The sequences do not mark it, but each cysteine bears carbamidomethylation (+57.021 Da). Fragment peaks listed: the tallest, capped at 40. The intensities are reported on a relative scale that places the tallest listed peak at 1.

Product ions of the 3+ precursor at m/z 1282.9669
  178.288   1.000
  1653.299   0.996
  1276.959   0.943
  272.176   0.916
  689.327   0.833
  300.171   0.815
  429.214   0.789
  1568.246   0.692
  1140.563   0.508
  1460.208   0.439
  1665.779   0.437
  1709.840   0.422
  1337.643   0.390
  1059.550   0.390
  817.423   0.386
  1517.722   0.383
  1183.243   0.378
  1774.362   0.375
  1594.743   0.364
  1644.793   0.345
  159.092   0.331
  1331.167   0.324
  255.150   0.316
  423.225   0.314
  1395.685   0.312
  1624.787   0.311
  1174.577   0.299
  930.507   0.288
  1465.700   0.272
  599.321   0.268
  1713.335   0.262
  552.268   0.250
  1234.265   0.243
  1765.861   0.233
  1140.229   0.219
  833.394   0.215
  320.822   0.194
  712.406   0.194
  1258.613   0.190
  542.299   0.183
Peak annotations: 423.225 = y3+; 552.268 = y4+; 689.327 = y5+; 817.423 = y6+; 930.507 = y7+; 1059.550 = y8+; 1174.577 = y9+; 1337.643 = y10+; 1465.700 = y11+; 1594.743 = y12+; 1665.779 = y13+; 833.394 = y13++; 1331.167 = y21++; 1395.685 = y22++; 1460.208 = y23++; 1517.722 = y24++; 1568.246 = y25++; 1624.787 = y26++; 1653.299 = y27++; 1709.840 = y28++; 1140.229 = y28+++; 1774.362 = y29++; 1183.243 = y29+++; 300.171 = b2+; 429.214 = b3+; 542.299 = b4+; 599.321 = b5+; 712.406 = b6+; 1258.613 = y20-NH3++; 1644.793 = y27-NH3++; 1765.861 = y29-NH3++; 272.176 = a2+; 1276.959 = prec-H2O+++; 159.092 = Imm-W; 1140.563 = y28+++ isotope
Rank 1: WLELGLTDEEKQNQLE(+14.02)QLAEQYDELKHEFEK
Chance of being right: 60%
Lower-ranked matches: WLELGLTDEEK(+14.02)QNQLEQLAEQYDELKHEFEK, 10%; WLELGLTDEE(+14.02)KQNQLEQLAEQYDELKHEFEK, 5%
Positional isomers that this scan does not fully resolve.
Neutral mass: 3845.879 Da

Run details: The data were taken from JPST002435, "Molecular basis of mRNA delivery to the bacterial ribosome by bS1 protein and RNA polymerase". Source species: Escherichia coli. Sample details: fraction: peptide SEC fraction 6. Digest: trypsin. Peptides were fragmented with HCD and the spectra were recorded on Orbitrap Fusion Lumos.